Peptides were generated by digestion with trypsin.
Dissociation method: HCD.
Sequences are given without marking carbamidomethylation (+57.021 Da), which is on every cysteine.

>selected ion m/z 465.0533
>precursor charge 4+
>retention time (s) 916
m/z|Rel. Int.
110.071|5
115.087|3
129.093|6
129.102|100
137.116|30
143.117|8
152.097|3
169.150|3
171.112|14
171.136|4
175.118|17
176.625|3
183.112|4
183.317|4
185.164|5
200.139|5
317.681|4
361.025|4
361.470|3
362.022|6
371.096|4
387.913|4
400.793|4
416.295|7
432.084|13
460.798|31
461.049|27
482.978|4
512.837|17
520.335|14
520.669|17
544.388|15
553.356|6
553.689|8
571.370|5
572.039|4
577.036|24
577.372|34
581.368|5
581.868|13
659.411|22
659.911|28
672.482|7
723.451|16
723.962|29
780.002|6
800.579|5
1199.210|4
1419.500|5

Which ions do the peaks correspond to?
immonium H 110.071 | y1 175.118 | b2-NH3 183.112 | b2 200.139 | y9^3 387.913 | y6^2 400.793 | y3 416.295 | prec-NH3^4 460.798 | prec-NH3^4 13C 461.049 | y8^2 512.837 | y13^3 520.335 | y13^3 13C 520.669 | y4 544.388 | y14^3 553.356 | y14^3 13C 553.689 | y15^3 577.036 | y15^3 13C 577.372 | y9^2 581.368 | y11^2 659.411 | y11^2 13C 659.911 | y5 672.482 | y12^2 723.451 | y13^2 780.002 | y6 800.579

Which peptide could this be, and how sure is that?
KAVLKGVHSHKKKKIR
Est. probability: 99%

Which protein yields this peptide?
Large ribosomal subunit protein uL23 (RPL23A, P62750), residues 26 to 41.

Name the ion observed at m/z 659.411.
mz=659.411; ion=y11^2; description=the last 11 residues (GVHSHKKKKIR), charge 2+

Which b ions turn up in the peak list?
b2.

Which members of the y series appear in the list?
y1, y3, y4, y5, y6, y8, y9, y11, y12, y13, y14 and y15.